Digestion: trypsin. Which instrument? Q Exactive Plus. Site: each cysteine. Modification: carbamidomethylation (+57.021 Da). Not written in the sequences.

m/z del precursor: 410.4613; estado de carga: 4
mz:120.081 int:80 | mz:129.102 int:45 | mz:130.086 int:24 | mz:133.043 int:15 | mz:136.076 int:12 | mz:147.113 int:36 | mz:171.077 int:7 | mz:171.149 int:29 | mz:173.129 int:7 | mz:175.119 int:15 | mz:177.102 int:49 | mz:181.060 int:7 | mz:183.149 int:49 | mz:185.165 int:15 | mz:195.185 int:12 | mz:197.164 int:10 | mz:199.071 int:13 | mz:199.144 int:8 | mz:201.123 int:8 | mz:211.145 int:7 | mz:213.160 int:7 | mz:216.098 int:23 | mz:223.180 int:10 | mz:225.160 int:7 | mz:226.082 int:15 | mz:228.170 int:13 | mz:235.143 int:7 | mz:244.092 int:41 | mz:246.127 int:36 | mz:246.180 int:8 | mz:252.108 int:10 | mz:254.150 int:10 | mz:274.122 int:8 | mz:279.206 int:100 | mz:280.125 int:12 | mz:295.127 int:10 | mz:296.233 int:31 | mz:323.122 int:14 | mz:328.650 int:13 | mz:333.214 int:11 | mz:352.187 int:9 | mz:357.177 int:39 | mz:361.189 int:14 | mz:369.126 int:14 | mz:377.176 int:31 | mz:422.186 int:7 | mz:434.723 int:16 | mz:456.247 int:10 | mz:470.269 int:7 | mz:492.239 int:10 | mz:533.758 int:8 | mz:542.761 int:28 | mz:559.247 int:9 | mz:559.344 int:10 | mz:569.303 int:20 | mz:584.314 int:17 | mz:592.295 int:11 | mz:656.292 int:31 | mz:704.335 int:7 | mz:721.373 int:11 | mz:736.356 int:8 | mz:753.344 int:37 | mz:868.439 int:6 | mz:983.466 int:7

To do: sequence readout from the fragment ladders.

For precursor m/z 410.4613 and charge 4+: neutral mass 1637.816 Da.

y ladder, starting at 19.018 for water plus a proton, read from the C-terminus:
y1 147.113: +128.095 = K
y2 246.180: +99.067 = V
y3 333.214: +87.034 = S
y4 470.269: +137.055 = H
y5 584.314: +114.045 = N
y6 721.373: +137.059 = H
y7 868.439: +147.066 = F
y8 983.466: +115.027 = D
Mass difference, last y ion to MH+: 655.36 = residues left unassigned

In the b series, reading runs from the N-terminus and begins at a proton (1.007):
b2 244.092: +243.085 = a gap consistent with D + Q, or E + N, or G + W
b3 357.177: +113.085 = L/I
b4 456.247: +99.070 = V

The complement of y 983.466 lies 200.12 from b 456.247: a gap consistent with L/I + S, or T + V

These singly charged ions give only part of the sequence: <gap 243.085>LV<gap 200.12>DFHNHSVK. Read L as L or I.

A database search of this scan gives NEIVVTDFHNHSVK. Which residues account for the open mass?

- NE: calculated 243.086, observed 243.085
- VT: calculated 200.116, observed 200.12
Whole peptide: calculated 1637.816 Da, measured 1637.816.

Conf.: 0.99
Peaks accounted for:
- imm F, 120.081
- y1-H2O, 129.102
- b2, 244.092
- b3, 357.177
- y1, 147.113
- y9++, 542.761
- y1-NH3, 130.086
- a2, 216.098
- y5, 584.314
- y7++, 434.723
- b2-H2O, 226.082
- y6++, 361.189
- y2-H2O, 228.170
- y6, 721.373
- y10++, 592.295
- y3, 333.214
- b4, 456.247
- y8++, 492.239
- y6-H2O++, 352.187
- y9-H2O++, 533.758
- y2, 246.180
- y8, 983.466
- y4, 470.269
- y7, 868.439